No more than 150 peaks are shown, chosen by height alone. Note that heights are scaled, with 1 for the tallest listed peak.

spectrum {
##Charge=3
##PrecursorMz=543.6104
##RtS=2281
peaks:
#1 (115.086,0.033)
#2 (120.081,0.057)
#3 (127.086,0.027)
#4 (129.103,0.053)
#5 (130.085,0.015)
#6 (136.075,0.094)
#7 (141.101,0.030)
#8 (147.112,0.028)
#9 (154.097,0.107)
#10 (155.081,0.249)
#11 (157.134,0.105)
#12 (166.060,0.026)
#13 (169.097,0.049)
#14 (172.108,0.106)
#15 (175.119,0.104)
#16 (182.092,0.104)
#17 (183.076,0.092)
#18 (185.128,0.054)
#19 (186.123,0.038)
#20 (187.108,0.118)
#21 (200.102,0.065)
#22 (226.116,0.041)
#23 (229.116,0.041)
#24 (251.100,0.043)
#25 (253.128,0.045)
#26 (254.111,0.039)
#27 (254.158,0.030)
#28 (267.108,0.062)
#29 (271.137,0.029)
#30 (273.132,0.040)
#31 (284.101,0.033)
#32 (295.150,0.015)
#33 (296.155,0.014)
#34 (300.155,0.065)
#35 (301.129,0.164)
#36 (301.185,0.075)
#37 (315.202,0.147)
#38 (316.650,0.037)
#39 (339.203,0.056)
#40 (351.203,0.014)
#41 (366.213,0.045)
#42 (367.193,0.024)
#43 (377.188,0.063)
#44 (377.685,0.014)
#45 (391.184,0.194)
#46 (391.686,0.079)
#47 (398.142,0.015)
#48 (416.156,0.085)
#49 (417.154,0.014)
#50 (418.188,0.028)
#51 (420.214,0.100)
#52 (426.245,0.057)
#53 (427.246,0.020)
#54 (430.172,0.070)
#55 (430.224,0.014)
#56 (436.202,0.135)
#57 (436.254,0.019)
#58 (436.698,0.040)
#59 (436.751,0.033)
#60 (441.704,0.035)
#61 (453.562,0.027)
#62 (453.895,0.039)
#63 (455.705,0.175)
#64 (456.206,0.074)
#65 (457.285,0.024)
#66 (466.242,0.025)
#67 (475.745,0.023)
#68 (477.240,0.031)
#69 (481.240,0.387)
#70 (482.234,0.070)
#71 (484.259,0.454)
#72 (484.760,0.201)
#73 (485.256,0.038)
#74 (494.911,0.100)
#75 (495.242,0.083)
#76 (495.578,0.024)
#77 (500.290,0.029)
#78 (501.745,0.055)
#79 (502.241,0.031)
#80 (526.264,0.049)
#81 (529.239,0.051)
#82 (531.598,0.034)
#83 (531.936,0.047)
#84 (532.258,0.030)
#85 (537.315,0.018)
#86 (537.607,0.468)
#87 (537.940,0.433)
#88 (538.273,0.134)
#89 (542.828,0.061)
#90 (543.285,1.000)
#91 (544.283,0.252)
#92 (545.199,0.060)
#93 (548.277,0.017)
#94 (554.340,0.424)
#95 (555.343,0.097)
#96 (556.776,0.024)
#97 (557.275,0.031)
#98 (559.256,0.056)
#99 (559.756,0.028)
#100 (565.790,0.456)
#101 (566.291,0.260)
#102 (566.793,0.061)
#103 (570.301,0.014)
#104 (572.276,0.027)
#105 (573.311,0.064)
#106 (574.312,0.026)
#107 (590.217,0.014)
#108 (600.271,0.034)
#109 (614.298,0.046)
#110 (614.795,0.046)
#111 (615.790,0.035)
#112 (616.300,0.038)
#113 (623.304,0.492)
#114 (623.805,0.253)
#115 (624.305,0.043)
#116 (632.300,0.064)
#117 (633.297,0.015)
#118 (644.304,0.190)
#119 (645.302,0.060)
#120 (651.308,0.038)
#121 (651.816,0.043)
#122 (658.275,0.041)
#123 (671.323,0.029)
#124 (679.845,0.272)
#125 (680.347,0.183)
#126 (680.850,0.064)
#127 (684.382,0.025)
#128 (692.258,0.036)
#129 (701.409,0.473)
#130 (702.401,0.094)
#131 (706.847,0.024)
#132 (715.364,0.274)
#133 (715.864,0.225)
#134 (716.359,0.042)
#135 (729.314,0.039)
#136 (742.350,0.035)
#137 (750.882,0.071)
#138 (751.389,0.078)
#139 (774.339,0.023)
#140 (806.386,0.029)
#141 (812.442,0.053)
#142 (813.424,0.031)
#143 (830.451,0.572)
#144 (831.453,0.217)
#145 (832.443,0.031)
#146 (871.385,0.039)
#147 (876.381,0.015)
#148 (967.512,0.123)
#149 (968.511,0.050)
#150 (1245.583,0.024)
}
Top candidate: QAALDYHEFPRPGK (99%)
PTMs: none
Calculated mass: 1627.8107 Da
Precursor error: -0.8 ppm
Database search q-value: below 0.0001
Protein's organism: Paracoccus denitrificans
Neutral mass: 1627.809 Da
Order not shown by the fragments: P12-G13
Peaks accounted for:
y1 147.112
y3 301.185
y4 457.285
y5 554.340
y6 701.409
y7 830.451
y8 967.512
y8++ 484.259
y9++ 565.790
y10++ 623.304
y11++ 679.845
y11+++ 453.562
y12++ 715.364
y13++ 750.882
b2 200.102
b3 271.137
y1-H2O 129.103
y1-NH3 130.085
y2-H2O 186.123
y2-NH3 187.108
y5-NH3 537.315
y6-NH3 684.382
y7-H2O 812.442
y7-NH3 813.424
y8-NH3++ 475.745
y9-NH3++ 557.275
y10-H2O++ 614.298
y10-NH3++ 614.795
y12-NH3++ 706.847
b2-H2O 182.092
b2-NH3 183.076
b3-H2O 253.128
b3-NH3 254.111
b4-H2O 366.213
b4-NH3 367.193
b5-H2O 481.240
b6-H2O 644.304
b7-H2O++ 391.184
b8-H2O++ 455.705
b9-H2O++ 529.239
a2 172.108
parent-H2O+++ 537.607
PG-CO internal 127.086
PG internal 155.081
AL-CO internal 157.134
AL internal 185.128
LD internal 229.116
HE internal 267.108
YH-CO internal 273.132
ALD internal 300.155
YH internal 301.129
DYH internal 416.156
YHE internal 430.172
DYHE internal 545.199
F immonium 120.081
Y immonium 136.075
b7-H2O++ isotope 391.686
y11+++ isotope 453.895
b8-H2O++ isotope 456.206
y8++ isotope 484.760
parent-H2O+++ isotope 537.940
parent-H2O+++ 2nd isotope 538.273
y5 isotope 555.343
y9++ isotope 566.291
y9++ 2nd isotope 566.793
y10++ isotope 623.805
y10++ 2nd isotope 624.305
b6-H2O isotope 645.302
y11++ isotope 680.347
y11++ 2nd isotope 680.850
y12++ isotope 715.864
y12++ 2nd isotope 716.359
y13++ isotope 751.389
y7 isotope 831.453
y8 isotope 968.511

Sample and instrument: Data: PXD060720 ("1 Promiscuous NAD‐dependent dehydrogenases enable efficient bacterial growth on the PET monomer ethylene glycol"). Sample source (organism): Paracoccus denitrificans SD1. Conditions of this sample: material: cells. The proteins had been digested by trypsin. Precursors were fragmented using HCD; instrument: Orbitrap Exploris 480.